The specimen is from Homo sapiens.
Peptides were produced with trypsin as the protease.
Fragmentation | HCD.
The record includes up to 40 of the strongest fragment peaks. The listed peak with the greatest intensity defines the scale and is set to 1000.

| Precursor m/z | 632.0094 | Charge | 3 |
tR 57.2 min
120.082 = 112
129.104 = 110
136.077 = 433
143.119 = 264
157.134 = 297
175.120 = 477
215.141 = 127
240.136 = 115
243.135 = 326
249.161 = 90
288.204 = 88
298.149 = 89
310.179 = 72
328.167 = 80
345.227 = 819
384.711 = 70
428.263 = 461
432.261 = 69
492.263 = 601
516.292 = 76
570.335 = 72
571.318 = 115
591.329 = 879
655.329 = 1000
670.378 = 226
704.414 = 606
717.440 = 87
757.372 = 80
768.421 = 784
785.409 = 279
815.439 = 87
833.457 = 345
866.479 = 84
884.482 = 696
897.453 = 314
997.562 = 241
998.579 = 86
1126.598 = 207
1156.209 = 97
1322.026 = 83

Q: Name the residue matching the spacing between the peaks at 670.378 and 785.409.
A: Between the peaks lies a gap of 115.031, matching aspartate (D), for which the residue mass is 115.027.

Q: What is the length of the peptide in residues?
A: Residue count: 16.

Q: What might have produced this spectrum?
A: AIEKIDDVLELYM(+15.99)GIR, 99%

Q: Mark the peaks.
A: {"175.120": "y1", "288.204": "y2", "345.227": "y3", "492.263": "y4", "655.329": "y5", "328.167": "y5^2+", "768.421": "y6", "384.711": "y6^2+", "897.453": "y7", "670.378": "b6", "785.409": "b7", "884.482": "b8", "997.562": "b9", "1126.598": "b10", "428.263": "y4-64", "591.329": "y5-64", "704.414": "y6-64", "833.457": "y7-64", "866.479": "b8-18", "157.134": "a2", "215.141": "internal IE-28", "243.135": "internal IE", "136.077": "imm. Y"}

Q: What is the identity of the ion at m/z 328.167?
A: The annotation at m/z 328.167 is y5^2+, which stands for the last 5 residues (YMGIR), charge 2+.

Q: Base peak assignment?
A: At m/z 655.329: y5, corresponding to the last 5 residues (YMGIR), charge 1+.

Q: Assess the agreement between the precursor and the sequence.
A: m/z calculated: 632.0045. Resulting error: +7.7 ppm.